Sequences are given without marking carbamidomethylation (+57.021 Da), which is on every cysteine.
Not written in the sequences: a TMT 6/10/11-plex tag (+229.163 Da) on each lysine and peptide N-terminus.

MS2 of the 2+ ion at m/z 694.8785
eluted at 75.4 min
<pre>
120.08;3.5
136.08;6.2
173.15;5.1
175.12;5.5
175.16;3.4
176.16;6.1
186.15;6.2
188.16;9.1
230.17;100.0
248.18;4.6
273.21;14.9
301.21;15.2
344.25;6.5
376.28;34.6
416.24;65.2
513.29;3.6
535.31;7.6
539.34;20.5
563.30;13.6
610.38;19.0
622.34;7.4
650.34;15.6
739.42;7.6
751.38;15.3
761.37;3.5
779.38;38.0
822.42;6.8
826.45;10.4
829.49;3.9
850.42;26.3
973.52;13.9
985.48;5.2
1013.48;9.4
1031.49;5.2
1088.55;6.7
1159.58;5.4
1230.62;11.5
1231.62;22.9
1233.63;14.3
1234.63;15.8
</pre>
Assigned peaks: 376.28 is y(1), 539.34 is y(2), 610.38 is y(3), 739.42 is y(4), 826.45 is y(5), 973.52 is y(6), 1088.55 is y(7), 301.21 is b(1), 416.24 is b(2), 563.30 is b(3), 650.34 is b(4), 779.38 is b(5), 850.42 is b(6), 1013.48 is b(7), 761.37 is b(5)-H2O, 273.21 is a(1), 535.31 is a(3), 622.34 is a(4), 751.38 is a(5), 822.42 is a(6), 985.48 is a(7), 120.08 is immonium F, 136.08 is immonium Y, 230.17 is intact tag
Peptide: ADFSEAYK
Est. probability: 99%
Modified residues: only the fixed ones; Chemical formula: C58[13C]8H99N11[15N]2O19; Monoisotopic mass: 1387.7389 Da; Precursor error: +2.5 ppm; Share of listed intensity explained: 78%; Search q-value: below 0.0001; Protein: 2',3'-cyclic-nucleotide 3'-phosphodiesterase (Cnp, P16330); Species: Mus musculus; Stretches of unproven order: none

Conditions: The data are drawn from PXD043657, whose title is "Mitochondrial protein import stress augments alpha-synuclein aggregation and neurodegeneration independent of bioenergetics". The origin of the sample is Mus musculus. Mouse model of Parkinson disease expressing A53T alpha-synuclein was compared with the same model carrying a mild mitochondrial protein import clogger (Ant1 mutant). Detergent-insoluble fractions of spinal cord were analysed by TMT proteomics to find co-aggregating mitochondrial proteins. Recorded for this sample: material: spinal cord, Triton X-100 insoluble fraction; extract: 0.5% Triton X-100 insoluble fraction. Enzyme: trypsin. Source instrument: Orbitrap Fusion Lumos.